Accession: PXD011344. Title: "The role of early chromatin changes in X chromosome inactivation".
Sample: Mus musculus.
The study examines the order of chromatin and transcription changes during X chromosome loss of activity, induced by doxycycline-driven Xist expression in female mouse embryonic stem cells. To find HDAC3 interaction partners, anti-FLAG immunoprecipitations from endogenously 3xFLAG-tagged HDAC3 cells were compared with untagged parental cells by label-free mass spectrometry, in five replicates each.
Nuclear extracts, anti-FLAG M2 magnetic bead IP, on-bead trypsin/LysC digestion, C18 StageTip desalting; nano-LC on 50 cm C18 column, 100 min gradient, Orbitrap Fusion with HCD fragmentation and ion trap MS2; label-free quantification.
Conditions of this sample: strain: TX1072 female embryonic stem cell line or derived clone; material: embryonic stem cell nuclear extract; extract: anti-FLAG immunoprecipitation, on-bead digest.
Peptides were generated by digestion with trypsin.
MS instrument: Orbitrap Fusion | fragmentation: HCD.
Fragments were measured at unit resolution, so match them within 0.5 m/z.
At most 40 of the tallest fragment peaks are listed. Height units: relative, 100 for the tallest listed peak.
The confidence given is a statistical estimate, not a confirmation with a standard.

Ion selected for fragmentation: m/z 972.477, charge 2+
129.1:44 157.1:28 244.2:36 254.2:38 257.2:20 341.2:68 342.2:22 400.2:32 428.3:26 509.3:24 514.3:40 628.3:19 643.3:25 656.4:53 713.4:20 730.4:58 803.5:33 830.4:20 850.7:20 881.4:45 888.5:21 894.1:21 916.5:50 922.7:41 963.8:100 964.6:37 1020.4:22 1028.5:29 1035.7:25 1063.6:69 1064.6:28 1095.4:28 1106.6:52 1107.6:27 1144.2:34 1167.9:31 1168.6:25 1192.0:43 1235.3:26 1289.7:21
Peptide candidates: {"RPPSAFFLFC(+47.98)SENRPK": "90%"}
Explained intensity: 55%
Bond coverage: 11 of 15
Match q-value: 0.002
Protein: High mobility group protein B2 (Hmgb2, P30681)
Location: 97-112
Peaks accounted for:
129.1  a1 or y1-H2O
244.2  y2
254.2  b2
400.2  y3
509.3  b5
514.3  y4
628.3  a6
643.3  y5
656.4  b6
713.4  y6-NH3
730.4  y6
803.5  b7
881.4  y7
888.5  a8
916.5  b8
963.8  precursor-H2O++
1028.5  y8
1063.6  b9
1064.6  b9 M+1